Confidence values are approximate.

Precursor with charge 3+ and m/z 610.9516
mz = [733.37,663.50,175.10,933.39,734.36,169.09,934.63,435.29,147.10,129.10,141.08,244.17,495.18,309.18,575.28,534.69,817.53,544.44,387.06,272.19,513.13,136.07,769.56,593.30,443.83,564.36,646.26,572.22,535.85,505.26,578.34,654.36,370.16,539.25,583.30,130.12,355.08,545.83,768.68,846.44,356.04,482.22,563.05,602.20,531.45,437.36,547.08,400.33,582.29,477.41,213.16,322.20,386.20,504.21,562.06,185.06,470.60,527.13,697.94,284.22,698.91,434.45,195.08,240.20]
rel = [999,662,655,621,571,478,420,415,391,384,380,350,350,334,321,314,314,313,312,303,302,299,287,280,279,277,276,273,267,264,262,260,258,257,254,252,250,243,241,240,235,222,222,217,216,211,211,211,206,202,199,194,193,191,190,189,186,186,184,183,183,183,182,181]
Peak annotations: 175.10 (y1), 387.06 (y3), 575.28 (y5), 646.26 (y6), 733.37 (y7), 846.44 (y8), 933.39 (y9), 663.50 (y13++), 593.30 (b12++), 370.16 (y3-NH3), 697.94 (y14-H3PO4++), 505.26 (b6-H3PO4), 544.44 (b12-H3PO4++), 169.09 (a2), 240.20 (a3), 817.53 (y17-H3PO4++ or y16++), 734.36 (y7 isotope)
Peptide call: VPAAS(ph)PSAHSISASTPDR - 0.90; alternatively VPAASPS(ph)AHSISASTPDR - 0.05
Positional isomers that this scan does not fully resolve.
Share of listed intensity explained: 36%
Bonds covered: 8 of 17
Species: Mus musculus
Neutral mass: 1829.833 Da
Stretches of unproven order: V1-S5, P6-H9, S14-T15, P16-D17

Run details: Taxonomy: Mus musculus. For these measurements the instrument was Orbitrap Fusion Lumos. MS2 resolution: low (0.5 m/z tolerance).